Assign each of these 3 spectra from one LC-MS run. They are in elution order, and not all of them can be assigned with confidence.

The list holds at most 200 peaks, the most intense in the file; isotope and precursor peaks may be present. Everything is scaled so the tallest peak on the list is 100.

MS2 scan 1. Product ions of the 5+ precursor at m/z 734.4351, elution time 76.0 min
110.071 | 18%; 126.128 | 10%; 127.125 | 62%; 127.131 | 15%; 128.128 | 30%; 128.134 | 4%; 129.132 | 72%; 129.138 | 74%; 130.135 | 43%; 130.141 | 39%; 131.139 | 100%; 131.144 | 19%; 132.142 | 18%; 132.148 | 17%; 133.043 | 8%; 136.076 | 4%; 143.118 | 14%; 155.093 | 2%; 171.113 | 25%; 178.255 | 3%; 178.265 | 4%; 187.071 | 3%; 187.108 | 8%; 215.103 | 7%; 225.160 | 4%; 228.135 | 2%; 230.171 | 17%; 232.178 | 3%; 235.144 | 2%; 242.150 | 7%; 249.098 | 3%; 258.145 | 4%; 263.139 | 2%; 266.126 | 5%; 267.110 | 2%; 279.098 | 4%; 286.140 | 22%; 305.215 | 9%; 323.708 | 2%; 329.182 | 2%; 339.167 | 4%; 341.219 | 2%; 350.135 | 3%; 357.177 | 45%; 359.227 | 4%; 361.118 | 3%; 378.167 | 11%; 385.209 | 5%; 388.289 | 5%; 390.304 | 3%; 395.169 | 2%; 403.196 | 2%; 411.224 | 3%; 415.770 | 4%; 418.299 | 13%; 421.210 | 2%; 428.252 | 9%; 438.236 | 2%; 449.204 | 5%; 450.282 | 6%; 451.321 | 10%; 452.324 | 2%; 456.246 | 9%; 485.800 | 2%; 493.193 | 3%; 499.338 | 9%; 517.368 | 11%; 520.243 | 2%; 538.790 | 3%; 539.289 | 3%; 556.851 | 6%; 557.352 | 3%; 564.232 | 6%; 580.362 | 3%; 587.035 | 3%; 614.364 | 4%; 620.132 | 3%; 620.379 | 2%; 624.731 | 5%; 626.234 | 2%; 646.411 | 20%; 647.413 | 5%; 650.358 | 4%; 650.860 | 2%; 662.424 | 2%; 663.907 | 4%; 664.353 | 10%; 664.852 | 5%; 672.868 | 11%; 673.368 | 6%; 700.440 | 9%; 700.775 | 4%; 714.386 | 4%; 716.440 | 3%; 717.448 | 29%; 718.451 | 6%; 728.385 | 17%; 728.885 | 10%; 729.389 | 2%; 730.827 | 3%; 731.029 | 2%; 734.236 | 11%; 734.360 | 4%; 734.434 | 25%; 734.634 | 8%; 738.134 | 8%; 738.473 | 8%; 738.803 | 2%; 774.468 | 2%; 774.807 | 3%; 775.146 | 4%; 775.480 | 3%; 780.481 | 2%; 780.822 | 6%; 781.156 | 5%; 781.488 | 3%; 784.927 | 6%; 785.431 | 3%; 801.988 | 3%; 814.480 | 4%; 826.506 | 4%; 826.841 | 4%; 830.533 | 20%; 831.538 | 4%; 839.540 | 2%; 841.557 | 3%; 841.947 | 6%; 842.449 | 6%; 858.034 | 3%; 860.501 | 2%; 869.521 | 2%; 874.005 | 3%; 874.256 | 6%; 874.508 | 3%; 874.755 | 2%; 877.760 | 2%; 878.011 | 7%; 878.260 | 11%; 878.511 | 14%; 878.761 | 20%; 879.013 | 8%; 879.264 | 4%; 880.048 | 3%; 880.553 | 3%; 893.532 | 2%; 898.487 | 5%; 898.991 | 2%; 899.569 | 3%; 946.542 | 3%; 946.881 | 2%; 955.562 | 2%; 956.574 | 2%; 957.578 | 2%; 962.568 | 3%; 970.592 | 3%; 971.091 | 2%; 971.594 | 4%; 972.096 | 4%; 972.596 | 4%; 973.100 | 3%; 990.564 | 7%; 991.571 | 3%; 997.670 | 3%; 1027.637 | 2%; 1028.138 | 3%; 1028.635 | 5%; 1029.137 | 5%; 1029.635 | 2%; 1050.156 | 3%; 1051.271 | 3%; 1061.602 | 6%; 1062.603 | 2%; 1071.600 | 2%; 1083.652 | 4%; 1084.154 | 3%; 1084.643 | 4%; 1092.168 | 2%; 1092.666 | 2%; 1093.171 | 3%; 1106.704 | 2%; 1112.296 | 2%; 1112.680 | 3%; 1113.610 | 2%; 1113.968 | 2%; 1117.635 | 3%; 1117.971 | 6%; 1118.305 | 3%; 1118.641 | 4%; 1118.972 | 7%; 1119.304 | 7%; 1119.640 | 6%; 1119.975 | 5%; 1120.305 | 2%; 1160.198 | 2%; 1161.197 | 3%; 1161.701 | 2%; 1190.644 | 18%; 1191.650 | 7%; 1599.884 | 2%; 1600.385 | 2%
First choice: [TMTpro]-LVEALC[Carbamidomethyl]AEHQINLIK[TMTpro]VDDNK[TMTpro]K[TMTpro] isolated at M+1
Match confidence: 99%
Runners-up: none
Modified residues: a TMTpro tag on the N-terminus, carbamidomethylation on C6, a TMTpro tag on K15, a TMTpro tag on K20 and a TMTpro tag on K21
Calculated monoisotopic mass: 3666.1285 Da
Matched peaks:
| m/z | ion |
|---|---|
| 131.139 | reporter |
| 129.138 | reporter |
| 129.132 | reporter |
| 127.125 | reporter |
| 130.135 | reporter |
| 130.141 | reporter |
| 128.128 | reporter |
| 717.448 | b4+ |
| 734.434 | p^5 M+1 |
| 830.533 | b5+ |
| 646.411 | b3+ |
| 131.144 | reporter |
| 132.142 | reporter |
| 110.071 | immonium H |
| 1190.644 | b8+ |
| 728.385 | b10++ |
| 132.148 | reporter |
| 127.131 | reporter |
| 418.299 | b1+ |
| 734.236 | p^5 |
| 517.368 | b2+ |
| 451.321 | y1+ |
| 664.353 | b9++ |
| 126.128 | reporter |
| 728.885 | b10++ M+1 |
| 700.440 | y10+++ |
| 499.338 | y3++ |
| 305.215 | intact tag |
| 738.134 | y11+++ |
| 734.634 | p^5 M+2 |
| 738.473 | y11+++ M+1 |
| 133.043 | immonium C(cam) |
| 1191.650 | b8+ M+1 |
| 990.564 | b6+ |
| 556.851 | y4++ |
| 1061.602 | b7+ |
| 780.822 | y12+++ |
| 718.451 | b4+ M+1 |
| 784.927 | b11++ |
| 841.947 | b12++ |
| 842.449 | b12++ M+1 |
| 664.852 | b9++ M+1 |
| 647.413 | b3+ M+1 |
| 624.731 | y8+++ |
| 781.156 | y12+++ M+1 |
| 898.487 | b13++ |
| 128.134 | reporter |
| 700.775 | y10+++ M+1 |
| 831.538 | b5+ M+1 |
| 826.506 | y13+++ |
| 614.364 | y5++ |
| 826.841 | y13+++ M+1 |
| 390.304 | a1+ |
| 781.488 | y12+++ M+2 |
| 880.048 | y7++ |
| 946.542 | y16+++ |
| 587.035 | y7+++ |
| 361.118 | internal C[Carbamidomethyl]AE |
| 997.670 | y3+ |
| 880.553 | y7++ M+1 |
| 785.431 | b11++ M+1 |
| 557.352 | y4++ M+1 |
| 962.568 | a6+ |
| 1050.156 | y10++ |
| 991.571 | b6+ M+1 |
| 730.827 | p-NH3^5 |
| 731.029 | p-NH3^5 M+1 |
| 898.991 | b13++ M+1 |
| 452.324 | y1+ M+1 |
| 1106.704 | y11++ |
| 946.881 | y16+++ M+1 |
| 395.169 | internal EHQ |
| 1062.603 | b7+ M+1 |
| 662.424 | y9+++ |
| 738.803 | y11+++ M+2 |
| 869.521 | y14+++ |
| 729.389 | b10++ M+2 |
| 341.219 | internal INL |

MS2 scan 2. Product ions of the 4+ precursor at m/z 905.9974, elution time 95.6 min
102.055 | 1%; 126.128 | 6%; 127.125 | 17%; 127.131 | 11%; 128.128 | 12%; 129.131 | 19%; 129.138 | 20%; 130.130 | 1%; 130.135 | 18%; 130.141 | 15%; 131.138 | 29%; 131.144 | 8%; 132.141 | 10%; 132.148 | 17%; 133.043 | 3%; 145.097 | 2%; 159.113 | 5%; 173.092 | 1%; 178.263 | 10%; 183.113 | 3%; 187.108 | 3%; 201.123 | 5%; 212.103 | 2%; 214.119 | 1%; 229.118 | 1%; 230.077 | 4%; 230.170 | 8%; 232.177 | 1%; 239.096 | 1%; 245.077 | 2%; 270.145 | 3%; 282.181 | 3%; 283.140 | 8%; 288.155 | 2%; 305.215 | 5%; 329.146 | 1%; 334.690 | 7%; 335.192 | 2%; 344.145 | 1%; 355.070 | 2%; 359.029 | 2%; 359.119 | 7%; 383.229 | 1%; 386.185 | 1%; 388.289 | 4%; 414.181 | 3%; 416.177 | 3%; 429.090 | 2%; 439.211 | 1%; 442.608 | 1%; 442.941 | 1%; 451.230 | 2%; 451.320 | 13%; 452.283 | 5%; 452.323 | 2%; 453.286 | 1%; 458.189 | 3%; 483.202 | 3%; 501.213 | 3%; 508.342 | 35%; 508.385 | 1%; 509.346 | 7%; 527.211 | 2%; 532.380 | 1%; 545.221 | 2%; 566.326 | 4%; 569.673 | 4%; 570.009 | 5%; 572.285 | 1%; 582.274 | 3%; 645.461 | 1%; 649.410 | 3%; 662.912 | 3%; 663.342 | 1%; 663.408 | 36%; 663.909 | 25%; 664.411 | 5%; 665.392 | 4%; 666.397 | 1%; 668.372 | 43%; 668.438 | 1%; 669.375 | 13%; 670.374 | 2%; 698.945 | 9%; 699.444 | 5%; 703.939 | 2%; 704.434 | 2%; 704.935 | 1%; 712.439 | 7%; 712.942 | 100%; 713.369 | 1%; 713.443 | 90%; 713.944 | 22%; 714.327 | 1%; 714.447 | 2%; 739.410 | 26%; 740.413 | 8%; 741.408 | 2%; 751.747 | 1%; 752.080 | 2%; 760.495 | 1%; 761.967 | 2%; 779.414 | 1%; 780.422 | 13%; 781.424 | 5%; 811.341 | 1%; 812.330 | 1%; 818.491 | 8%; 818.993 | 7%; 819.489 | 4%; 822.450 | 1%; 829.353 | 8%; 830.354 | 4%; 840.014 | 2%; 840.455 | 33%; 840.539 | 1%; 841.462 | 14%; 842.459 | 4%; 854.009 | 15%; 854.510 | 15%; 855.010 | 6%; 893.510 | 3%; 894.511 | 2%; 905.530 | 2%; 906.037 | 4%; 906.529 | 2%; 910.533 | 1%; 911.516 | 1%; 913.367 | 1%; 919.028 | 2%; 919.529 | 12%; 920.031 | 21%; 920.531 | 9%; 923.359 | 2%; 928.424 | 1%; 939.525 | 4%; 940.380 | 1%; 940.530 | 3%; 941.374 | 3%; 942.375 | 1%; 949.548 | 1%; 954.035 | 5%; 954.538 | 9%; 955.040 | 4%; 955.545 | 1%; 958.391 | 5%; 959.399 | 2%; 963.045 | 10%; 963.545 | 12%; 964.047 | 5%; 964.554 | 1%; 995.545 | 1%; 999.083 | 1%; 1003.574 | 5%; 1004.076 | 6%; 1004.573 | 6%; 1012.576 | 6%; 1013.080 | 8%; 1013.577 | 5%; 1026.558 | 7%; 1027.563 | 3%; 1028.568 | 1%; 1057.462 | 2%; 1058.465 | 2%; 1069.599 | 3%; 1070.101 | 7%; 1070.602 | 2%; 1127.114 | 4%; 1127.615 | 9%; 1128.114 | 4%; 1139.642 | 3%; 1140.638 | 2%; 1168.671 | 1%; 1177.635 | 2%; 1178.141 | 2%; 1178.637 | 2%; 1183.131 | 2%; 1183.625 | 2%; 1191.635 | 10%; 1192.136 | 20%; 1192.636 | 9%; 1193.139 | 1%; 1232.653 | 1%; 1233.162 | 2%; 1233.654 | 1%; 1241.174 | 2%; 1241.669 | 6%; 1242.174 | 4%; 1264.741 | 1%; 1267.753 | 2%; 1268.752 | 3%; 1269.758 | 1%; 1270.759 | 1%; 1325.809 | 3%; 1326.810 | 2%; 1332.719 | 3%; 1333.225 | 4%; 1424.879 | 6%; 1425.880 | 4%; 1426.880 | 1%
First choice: [TMTpro]-FNVDLK[TMTpro]VPNAMSVNDEVLSVTAC[Carbamidomethyl]GK[TMTpro] isolated at M+1
Match confidence: 98%
Runners-up: none
Modified residues: a TMTpro tag on the N-terminus, a TMTpro tag on K6, carbamidomethylation on C23 and a TMTpro tag on K25
Calculated monoisotopic mass: 3618.9571 Da
Matched peaks:
| m/z | ion |
|---|---|
| 712.942 | b7++ |
| 713.443 | b7++ M+1 |
| 668.372 | y3+ |
| 663.408 | b6++ |
| 508.342 | y2+ |
| 840.455 | y5+ |
| 131.138 | reporter |
| 739.410 | y4+ |
| 663.909 | b6++ M+1 |
| 713.944 | b7++ M+2 |
| 920.031 | b11++ M+1 |
| 1192.136 | b16++ M+1 |
| 129.138 | reporter |
| 129.131 | reporter |
| 130.135 | reporter |
| 127.125 | reporter |
| 132.148 | reporter |
| 854.009 | b10++ |
| 130.141 | reporter |
| 854.510 | b10++ M+1 |
| 841.462 | y5+ M+1 |
| 669.375 | y3+ M+1 |
| 451.320 | y1+ |
| 780.422 | b4+ |
| 128.128 | reporter |
| 919.529 | b11++ |
| 963.545 | b12++ M+1 |
| 127.131 | reporter |
| 1191.635 | b16++ |
| 132.141 | reporter |
| 963.045 | b12++ |
| 1192.636 | b16++ M+2 |
| 920.531 | b11++ M+2 |
| 954.538 | b12-NH3++ |
| 1127.615 | b15++ M+1 |
| 1013.080 | b13++ M+1 |
| 818.491 | b9++ |
| 283.140 | internal PNA |
| 740.413 | y4+ M+1 |
| 131.144 | reporter |
| 1026.558 | y7+ |
| 509.346 | y2+ M+1 |
| 1070.101 | b14++ M+1 |
| 359.119 | internal NDE |
| 818.993 | b9++ M+1 |
| 334.690 | y3++ |
| 855.010 | b10++ M+2 |
| 1424.879 | b7+ |
| 1241.669 | b17++ M+1 |
| 1004.573 | b13-H2O++ M+2 |
| 1004.076 | b13-H2O++ M+1 |
| 1012.576 | b13++ |
| 126.128 | reporter |
| 781.424 | b4+ M+1 |
| 305.215 | intact tag |
| 664.411 | b6++ M+2 |
| 964.047 | b12++ M+2 |
| 954.035 | b12-H2O++ |
| 159.113 | internal SV-CO |
| 1013.577 | b13++ M+2 |
| 201.123 | internal LS |
| 1003.574 | b13-H2O++ |
| 452.283 | b1+ |
| 955.040 | b12-NH3++ M+1 |
| 1127.114 | b15++ |
| 230.077 | internal ND |
| 939.525 | y6+ |
| 1128.114 | b15++ M+2 |
| 1425.880 | b7+ M+1 |
| 566.326 | b2+ |
| 1242.174 | b17++ M+2 |
| 665.392 | b3+ |
| 1333.225 | b19-NH3++ M+1 |
| 842.459 | y5+ M+2 |
| 819.489 | b9++ M+2 |
| 416.177 | internal SVND |
| 414.181 | internal PNAM |
| 940.530 | y6+ M+1 |
| 1027.563 | y7+ M+1 |
| 893.510 | b5+ |
| 183.113 | internal LS-H2O |
| 1325.809 | b6+ |
| 458.189 | internal VNDE |
| 187.108 | internal SV |
| 1069.599 | b14++ |
| 501.213 | internal PNAMS |
| 1139.642 | y8+ |
| 270.145 | internal SVT-H2O |
| 133.043 | immonium C(cam) |
| 1332.719 | b19-NH3++ |
| 670.374 | y3+ M+2 |
| 704.434 | b7-NH3++ |
| 288.155 | internal SVT |
| 714.447 | b7++ M+3 |
| 1070.602 | b14++ M+2 |
| 894.511 | b5+ M+1 |
| 1183.131 | b16-NH3++ |
| 1183.625 | b16-NH3++ M+1 |
| 703.939 | b7-H2O++ |
| 1233.162 | b17-NH3++ M+1 |
| 335.192 | y3++ M+1 |
| 452.323 | y1+ M+1 |
| 1241.174 | b17++ |
| 1326.810 | b6+ M+1 |
| 212.103 | internal PN |
| 1140.638 | y8+ M+1 |
| 245.077 | internal DE |
| 145.097 | internal TA-CO |
| 645.461 | internal LK[TMTpro]V |
| 955.545 | b12-NH3++ M+2 |
| 344.145 | internal DEV |
| 1193.139 | b16++ M+3 |
| 1426.880 | b7+ M+2 |
| 1233.654 | b17-NH3++ M+2 |
| 666.397 | b3+ M+1 |
| 822.450 | y5-H2O+ |
| 329.146 | internal NVD |
| 1232.653 | b17-NH3++ |
| 1028.568 | y7+ M+2 |
| 532.380 | internal K[TMTpro]V |
| 214.119 | internal NV |
| 173.092 | internal TA |
| 704.935 | b7-NH3++ M+1 |
| 130.130 | reporter |
| 964.554 | b12++ M+3 |
| 453.286 | b1+ M+1 |
| 102.055 | immonium E |
| 229.118 | internal DL |

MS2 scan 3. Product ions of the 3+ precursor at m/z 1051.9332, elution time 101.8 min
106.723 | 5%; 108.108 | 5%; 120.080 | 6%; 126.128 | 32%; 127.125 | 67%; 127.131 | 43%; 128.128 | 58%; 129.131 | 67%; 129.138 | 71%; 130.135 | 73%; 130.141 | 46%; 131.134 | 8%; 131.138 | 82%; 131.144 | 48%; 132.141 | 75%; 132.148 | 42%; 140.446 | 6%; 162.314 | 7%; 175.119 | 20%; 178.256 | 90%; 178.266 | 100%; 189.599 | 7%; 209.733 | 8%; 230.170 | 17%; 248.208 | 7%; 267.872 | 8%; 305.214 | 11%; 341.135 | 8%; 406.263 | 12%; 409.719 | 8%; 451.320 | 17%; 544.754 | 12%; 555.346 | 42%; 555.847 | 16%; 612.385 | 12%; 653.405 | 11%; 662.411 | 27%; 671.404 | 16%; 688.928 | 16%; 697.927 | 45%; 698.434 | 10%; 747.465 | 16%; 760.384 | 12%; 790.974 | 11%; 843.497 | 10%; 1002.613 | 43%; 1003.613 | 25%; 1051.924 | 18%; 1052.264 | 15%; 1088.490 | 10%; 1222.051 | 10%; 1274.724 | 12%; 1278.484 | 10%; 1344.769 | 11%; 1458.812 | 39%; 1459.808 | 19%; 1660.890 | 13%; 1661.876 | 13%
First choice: [TMTpro]-TGVK[TMTpro]DLTAVSN[Deamidated]NAGVDNFGLGLLLR
Match confidence: 80%
Runners-up: [TMTpro]-TGVK[TMTpro]DLTAVSNN[Deamidated]AGVDNFGLGLLLR [10%]
Matched peaks for the leading candidate:
| m/z | ion |
|---|---|
| 131.138 | reporter |
| 132.141 | reporter |
| 130.135 | reporter |
| 129.138 | reporter |
| 129.131 | reporter |
| 127.125 | reporter |
| 128.128 | reporter |
| 131.144 | reporter |
| 130.141 | reporter |
| 697.927 | b8++ |
| 1002.613 | y9+ |
| 127.131 | reporter |
| 555.346 | b5++ |
| 132.148 | reporter |
| 1458.812 | y14+ |
| 126.128 | reporter |
| 662.411 | b7++ |
| 1003.613 | y9+ M+1 |
| 175.119 | y1+ |
| 1459.808 | y14+ M+1 |
| 688.928 | b8-H2O++ |
| 555.847 | b5++ M+1 |
| 747.465 | b9++ |
| 406.263 | b1+ |
| 653.405 | b7-H2O++ |
| 790.974 | b10++ |
| 305.214 | intact tag |
| 1344.769 | y13+ |
| 698.434 | b8++ M+1 |
| 131.134 | reporter |
| 120.080 | immonium F |

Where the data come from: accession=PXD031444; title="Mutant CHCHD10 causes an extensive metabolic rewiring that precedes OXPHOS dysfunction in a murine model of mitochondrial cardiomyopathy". Sample from Mus musculus. Sample conditions: material: heart. The peptides result from digestion with trypsin. Spectra were acquired by HCD fragmentation; the instrument was Orbitrap Fusion Lumos.